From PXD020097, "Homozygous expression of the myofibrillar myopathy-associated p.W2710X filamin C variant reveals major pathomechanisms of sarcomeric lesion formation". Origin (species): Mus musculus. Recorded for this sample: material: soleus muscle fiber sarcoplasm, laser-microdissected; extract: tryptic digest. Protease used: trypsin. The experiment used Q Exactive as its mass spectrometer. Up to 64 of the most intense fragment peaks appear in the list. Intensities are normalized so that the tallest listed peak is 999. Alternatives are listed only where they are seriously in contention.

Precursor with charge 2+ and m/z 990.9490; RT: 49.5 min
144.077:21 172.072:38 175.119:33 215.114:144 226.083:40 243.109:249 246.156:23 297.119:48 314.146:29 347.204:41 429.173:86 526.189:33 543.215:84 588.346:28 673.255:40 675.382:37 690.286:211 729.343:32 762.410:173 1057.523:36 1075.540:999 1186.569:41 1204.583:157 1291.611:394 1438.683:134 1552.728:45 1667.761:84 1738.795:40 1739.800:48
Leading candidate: [+57.0215]-NAADNFSEPSESSGAITAR
Confidence in the match: 70%
Could also be: none of these (30%)
Observed mass: 1979.883 Da
What each peak is:
144.077  a(1)
172.072  b(1)
175.119  y(1)
215.114  a(2)
226.083  b(2)-NH3
243.109  b(2)
246.156  y(2)
297.119  b(3)-NH3
314.146  b(3)
347.204  y(3)
429.173  b(4)
526.189  b(5)-NH3
543.215  b(5)
588.346  y(6)
673.255  b(6)-NH3
675.382  y(7)
690.286  b(6)
762.410  y(8)
1057.523  y(11)-H2O
1075.540  y(11)
1186.569  y(12)-H2O
1204.583  y(12)
1291.611  y(13)
1438.683  y(14)
1552.728  y(15)
1667.761  y(16)
1738.795  y(17)
1739.800  y(17)+i